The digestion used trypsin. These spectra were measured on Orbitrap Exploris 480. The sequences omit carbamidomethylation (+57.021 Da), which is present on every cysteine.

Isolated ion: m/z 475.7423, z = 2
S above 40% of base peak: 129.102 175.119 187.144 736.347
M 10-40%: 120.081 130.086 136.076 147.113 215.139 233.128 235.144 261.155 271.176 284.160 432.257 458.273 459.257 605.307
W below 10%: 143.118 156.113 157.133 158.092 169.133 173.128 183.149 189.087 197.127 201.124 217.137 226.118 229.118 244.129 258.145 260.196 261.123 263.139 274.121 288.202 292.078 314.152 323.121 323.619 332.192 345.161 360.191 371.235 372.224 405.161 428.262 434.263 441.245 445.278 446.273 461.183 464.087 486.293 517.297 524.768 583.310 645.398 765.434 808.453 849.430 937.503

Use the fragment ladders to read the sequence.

The precursor at m/z 475.7423 with charge 2+ has a neutral mass of 949.470 Da.

y ions read from the C-terminal end; the starting point is water plus a proton (19.018):
y1 147.113: +128.095 = K
y2 261.155: +114.042 = N
y3 332.192: +71.037 = A
y4 445.278: +113.086 = L/I
y5 605.307: +160.029 = C(+57.02)
y6 736.347: +131.040 = M
y7 849.430: +113.083 = L/I
Difference between MH+ and the last y ion: 101.05 = T

The matching sequence is TLMCLANK, which has a calculated mass of 949.473 Da. Telling L from I takes more than these masses.

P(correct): 99%
Identified fragments:
* 129.102 = y1-H2O
* 130.086 = y1-NH3
* 147.113 = y1
* 187.144 = a2
* 197.127 = b2-H2O
* 215.139 = b2
* 244.129 = y2-NH3
* 261.155 = y2
* 332.192 = y3
* 345.161 = CLA internal
* 405.161 = LMC internal
* 445.278 = y4
* 605.307 = y5
* 736.347 = y6
* 849.430 = y7